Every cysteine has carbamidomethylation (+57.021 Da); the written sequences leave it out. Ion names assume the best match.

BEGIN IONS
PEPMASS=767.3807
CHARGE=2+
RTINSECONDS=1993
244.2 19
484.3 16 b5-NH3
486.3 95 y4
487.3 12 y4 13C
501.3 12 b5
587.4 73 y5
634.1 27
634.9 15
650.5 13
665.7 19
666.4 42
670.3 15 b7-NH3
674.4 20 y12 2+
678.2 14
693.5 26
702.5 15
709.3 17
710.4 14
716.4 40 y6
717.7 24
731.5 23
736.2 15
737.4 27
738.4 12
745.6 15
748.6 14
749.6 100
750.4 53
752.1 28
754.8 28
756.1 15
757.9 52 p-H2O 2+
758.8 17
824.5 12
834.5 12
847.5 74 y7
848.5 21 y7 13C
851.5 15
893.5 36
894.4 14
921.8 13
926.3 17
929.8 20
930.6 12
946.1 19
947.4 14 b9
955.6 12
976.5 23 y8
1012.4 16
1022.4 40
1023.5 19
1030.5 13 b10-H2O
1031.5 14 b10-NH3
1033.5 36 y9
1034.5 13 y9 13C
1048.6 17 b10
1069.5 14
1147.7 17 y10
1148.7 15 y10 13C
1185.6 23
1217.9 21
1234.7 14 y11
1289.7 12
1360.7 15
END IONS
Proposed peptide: VSLSNGEMETPLTR
Confidence in the match: very high, 99%
Could also be: -
Modifications: none
Chemical formula: C63H108N18O24S
Monoisotopic mass: 1532.7505 Da
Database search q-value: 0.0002
Protein: Uncharacterized protein (Tb09.160.0470, Q38FZ3)
Taxon: Trypanosoma brucei
Observed mass: 1532.747 Da
Order not fixed by the main ion series: V1-S2, P11-R14

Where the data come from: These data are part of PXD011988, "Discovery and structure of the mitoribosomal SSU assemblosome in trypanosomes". The sample was prepared from Trypanosoma brucei brucei TREU927. Sample conditions: strain: TREU927; material: affinity-purified mitoribosomal small subunit assembly intermediate. The proteins underwent trypsin digestion. Run on LTQ Orbitrap Elite. Fragment masses are of low resolution, good to about 0.5 m/z.